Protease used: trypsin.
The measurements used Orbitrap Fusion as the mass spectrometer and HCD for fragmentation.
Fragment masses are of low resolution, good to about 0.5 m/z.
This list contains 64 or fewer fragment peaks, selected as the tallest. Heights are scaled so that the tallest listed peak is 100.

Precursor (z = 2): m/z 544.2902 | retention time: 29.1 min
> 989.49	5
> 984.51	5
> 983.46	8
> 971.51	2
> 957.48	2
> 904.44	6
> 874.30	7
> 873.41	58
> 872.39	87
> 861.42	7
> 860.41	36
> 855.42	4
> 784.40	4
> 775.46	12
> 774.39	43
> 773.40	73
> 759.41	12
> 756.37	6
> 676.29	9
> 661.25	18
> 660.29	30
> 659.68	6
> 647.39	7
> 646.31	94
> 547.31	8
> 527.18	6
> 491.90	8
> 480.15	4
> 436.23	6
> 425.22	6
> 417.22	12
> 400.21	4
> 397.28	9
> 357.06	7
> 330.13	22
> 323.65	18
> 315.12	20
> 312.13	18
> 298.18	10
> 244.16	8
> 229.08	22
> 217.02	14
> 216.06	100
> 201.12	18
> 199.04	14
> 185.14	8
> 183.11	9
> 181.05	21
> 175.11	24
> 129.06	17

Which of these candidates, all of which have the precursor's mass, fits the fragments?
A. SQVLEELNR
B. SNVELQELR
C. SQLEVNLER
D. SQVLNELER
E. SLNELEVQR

The answer is D, SQVLNELER. How many b and y ions does each candidate match? 6 for A, 3 for B, 6 for C, 8 for D and 4 for E.

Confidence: secure, 99%
Peak identities: y1 = 175.11, b2-NH3 = 199.04, b2 = 216.06, b3-NH3 = 298.18, b3 = 315.12, y3 = 417.22, y8-H2O++ = 491.90, y5 = 660.29, y6 = 773.40, y6 M+1 = 774.39, b7 = 784.40, y7-NH3 = 855.42, y7 = 872.39, y7 M+1 = 873.41, y8-NH3 = 983.46, y8-NH3 M+1 = 984.51